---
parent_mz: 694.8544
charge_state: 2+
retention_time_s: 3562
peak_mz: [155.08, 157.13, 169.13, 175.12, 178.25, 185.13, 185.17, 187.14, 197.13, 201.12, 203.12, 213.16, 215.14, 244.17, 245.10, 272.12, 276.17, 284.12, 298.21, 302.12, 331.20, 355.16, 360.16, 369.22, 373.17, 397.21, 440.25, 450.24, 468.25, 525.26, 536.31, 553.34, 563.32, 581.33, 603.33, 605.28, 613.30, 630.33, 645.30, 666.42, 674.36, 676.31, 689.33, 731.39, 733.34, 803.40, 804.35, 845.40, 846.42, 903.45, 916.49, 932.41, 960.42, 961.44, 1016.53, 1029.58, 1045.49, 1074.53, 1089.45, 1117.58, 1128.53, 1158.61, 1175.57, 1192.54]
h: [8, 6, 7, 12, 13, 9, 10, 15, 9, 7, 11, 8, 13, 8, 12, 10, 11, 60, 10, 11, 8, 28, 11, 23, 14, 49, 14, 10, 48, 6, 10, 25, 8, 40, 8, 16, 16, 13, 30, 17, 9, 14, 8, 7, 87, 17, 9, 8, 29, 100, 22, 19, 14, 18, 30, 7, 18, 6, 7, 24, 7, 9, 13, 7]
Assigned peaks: 175.12 -> y1 +R, 605.28 -> y5, 676.31 -> y6 +A, 733.34 -> y7 +G, 846.42 -> y8 +I, 903.45 -> y9 +G, 1016.53 -> y10 +L, 1117.58 -> y11 +T, 272.12 -> b3 +DGV, 373.17 -> b4 +T, 355.16 -> b4-H2O, 468.25 -> b5-H2O, 525.26 -> b6-H2O
Top hit: DGVTLGIGAGQMNR, 99%
Formula: C56H97N19O20S; Theoretical neutral mass: 1387.6878 Da; Mass error: +4.6 ppm; Matched intensity: 37%; Backbone bonds with an ion: 8 of 13; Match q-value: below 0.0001; Order not fixed by the main ion series: D1-V3, G10-N13
Likely interfering peptide: VPM[+15.9949]LGADGWDSPK (2+), giving 197.13 -> b2, 244.17 -> y2, 331.20 -> y3, 689.33 -> y6, 804.35 -> y7, 932.41 -> y9, 1045.49 -> y10, 1192.54 -> y11

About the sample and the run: This one is from Moorella thermoacetica ATCC 39073. The sample: strain: ATCC 39073. The enzyme used for digestion was trypsin. Measured on Orbitrap Fusion Lumos (HCD).